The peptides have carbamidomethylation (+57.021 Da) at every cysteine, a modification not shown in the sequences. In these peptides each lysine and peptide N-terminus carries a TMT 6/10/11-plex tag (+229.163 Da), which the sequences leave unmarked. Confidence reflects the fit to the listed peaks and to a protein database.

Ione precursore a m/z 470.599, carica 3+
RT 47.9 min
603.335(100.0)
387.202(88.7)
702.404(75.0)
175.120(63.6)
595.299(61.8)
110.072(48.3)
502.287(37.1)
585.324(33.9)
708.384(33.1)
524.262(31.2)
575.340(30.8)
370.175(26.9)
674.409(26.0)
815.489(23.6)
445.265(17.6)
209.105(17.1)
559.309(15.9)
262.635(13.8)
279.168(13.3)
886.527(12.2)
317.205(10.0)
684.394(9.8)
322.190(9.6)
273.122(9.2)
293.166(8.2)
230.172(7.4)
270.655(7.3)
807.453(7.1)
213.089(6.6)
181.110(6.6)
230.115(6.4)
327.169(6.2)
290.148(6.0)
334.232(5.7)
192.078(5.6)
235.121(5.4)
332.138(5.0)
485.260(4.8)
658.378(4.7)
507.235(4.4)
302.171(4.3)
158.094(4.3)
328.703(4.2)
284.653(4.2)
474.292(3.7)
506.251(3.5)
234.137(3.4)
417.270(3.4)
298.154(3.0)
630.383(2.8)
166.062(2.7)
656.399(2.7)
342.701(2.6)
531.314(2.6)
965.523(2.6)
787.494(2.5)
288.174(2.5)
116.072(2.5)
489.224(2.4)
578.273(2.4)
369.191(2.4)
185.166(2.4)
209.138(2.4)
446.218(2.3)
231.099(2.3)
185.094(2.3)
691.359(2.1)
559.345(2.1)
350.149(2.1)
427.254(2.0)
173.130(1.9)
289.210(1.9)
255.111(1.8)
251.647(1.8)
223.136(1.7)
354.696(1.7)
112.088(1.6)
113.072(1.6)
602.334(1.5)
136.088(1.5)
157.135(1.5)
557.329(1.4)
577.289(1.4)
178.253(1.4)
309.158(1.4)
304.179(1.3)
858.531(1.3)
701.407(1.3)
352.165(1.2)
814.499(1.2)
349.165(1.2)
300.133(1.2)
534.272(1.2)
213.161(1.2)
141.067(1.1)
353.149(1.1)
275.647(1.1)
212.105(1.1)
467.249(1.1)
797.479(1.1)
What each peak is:
175.120	y(1) +R
290.148	y(2) +D
387.202	y(3) +P
524.262	y(4) +H
262.635	y(4)++
595.299	y(5) +A
298.154	y(5)++
708.384	y(6) +I
354.696	y(6)++
807.453	y(7) +V
965.523	y(9) +GT
317.205	b(1) +S
445.265	b(2) +Q
502.287	b(3) +G
603.335	b(4) +T
702.404	b(5) +V
815.489	b(6) +I
886.527	b(7) +A
158.094	y(1)-NH3
273.122	y(2)-NH3
369.191	y(3)-H2O
370.175	y(3)-NH3
506.251	y(4)-H2O
507.235	y(4)-NH3
577.289	y(5)-H2O
578.273	y(5)-NH3
691.359	y(6)-NH3
427.254	b(2)-H2O
485.260	b(3)-NH3
585.324	b(4)-H2O
684.394	b(5)-H2O
797.479	b(6)-H2O
289.210	a(1)
417.270	a(2)
474.292	a(3)
575.340	a(4)
674.409	a(5)
787.494	a(6)
858.531	a(7)
181.110	internal-AH-CO
185.094	internal-PD-CO
185.166	internal-VI-CO
209.105	internal-AH
213.089	internal-PD
213.161	internal-VI
235.121	internal-HP
322.190	internal-IAH
350.149	internal-HPD
110.072	Imm-H
112.088	Imm-R-NH3
230.172	whole tag
Peptide call: SQGTVIAHPDR (prob. 0.99)
PTMs: only the fixed ones; Elemental formula: C57[13C]4H101N18[15N]O19; Monoisotopic mass: 1408.7626 Da; Matched intensity: 85%; From protein: Methyl-accepting chemotaxis sensory transducer (Dhaf_4543, B8FWP6); Observed mass: 1408.775 Da; Cleavage: one end was not made by the enzyme; Order not shown by the fragments: none

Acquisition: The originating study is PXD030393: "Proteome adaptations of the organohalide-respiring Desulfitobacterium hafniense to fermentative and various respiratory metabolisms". Organism of origin: Desulfitobacterium hafniense DCB-2. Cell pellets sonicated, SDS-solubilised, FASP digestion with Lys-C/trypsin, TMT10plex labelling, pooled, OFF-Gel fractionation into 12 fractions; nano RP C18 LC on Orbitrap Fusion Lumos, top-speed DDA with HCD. Sample details: strain: DCB-2; material: cells; extract: OFF-Gel peptide fraction; fraction: 10. Peptides were generated by digestion with trypsin. Setup: Orbitrap Fusion Lumos, HCD.